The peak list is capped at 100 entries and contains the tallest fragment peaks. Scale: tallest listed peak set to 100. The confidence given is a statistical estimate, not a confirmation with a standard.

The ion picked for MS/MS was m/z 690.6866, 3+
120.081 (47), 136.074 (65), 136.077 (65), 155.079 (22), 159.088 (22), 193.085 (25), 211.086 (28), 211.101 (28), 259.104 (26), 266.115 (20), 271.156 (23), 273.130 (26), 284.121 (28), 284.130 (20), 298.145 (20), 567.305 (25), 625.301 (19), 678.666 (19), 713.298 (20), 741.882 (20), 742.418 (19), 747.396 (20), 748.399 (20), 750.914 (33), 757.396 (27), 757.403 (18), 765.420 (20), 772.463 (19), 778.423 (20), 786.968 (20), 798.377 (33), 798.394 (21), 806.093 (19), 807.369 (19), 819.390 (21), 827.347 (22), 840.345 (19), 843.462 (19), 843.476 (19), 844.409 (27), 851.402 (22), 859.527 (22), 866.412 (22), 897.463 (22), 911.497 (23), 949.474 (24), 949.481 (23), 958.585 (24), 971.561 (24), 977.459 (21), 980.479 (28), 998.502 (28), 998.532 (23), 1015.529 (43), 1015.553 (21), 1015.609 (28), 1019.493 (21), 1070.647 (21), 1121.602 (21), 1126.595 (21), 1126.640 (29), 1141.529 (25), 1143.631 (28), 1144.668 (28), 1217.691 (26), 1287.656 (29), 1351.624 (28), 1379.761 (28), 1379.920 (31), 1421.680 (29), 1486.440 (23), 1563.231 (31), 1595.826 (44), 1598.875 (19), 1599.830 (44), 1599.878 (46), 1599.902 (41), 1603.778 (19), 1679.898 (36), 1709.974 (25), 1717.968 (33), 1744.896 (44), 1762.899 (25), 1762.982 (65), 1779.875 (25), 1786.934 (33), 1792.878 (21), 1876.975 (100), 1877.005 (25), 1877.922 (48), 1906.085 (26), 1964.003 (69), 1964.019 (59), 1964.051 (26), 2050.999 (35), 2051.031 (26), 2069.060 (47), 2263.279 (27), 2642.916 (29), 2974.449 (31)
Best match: GPEATWRLSKVQFVYDSS
Posterior probability: 0.99
Mods: none
Theoretical neutral mass: 2069.0218 Da
Matched intensity: 23%
Cleavages seen: 10 of 17
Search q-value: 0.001
Protein: Lysosome-associated membrane glycoprotein 5 (LAMP5, Q9UJQ1)
Location: 131-148
Neutral mass: 2069.038 Da
Order taken from the database: G1-P2, A4-R7, V11-F13
Interpreted peaks: imm Y (136.077); b16 (1877.922); imm F (120.081); b14 (1599.878); b15-H2O (1744.896); b13 2+ (750.914); y15 (1786.934); b9 (998.502); b9-H2O (980.479); b3 (284.121); y2 (193.085); y10-H2O (1141.529); b15 (1762.899); y16-H2O 2+ (949.474); b8 (911.497); b2 (155.079); y7-H2O (827.347); b10 (1126.595); b7 (798.394); PEA internal (298.145); b3-H2O (266.115); b13-H2O 2+ (741.882)

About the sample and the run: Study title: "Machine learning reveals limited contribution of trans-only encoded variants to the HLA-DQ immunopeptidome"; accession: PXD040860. Organism: Homo sapiens. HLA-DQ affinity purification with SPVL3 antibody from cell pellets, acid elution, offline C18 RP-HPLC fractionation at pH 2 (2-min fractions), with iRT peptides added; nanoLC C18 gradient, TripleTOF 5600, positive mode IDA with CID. Sample details: run type: fraction series; strain: IHW09075; material: HLA-homozygous B lymphoblastoid cells; medium: RPMI with 15% fetal bovine serum and sodium pyruvate; extract: HLA-DQ-bound peptides (SPVL3 antibody affinity eluate); fraction: RP-HPLC fraction 23. Sample preparation did not include digestion with a protease. Tandem mass spectra were obtained on TripleTOF 5600.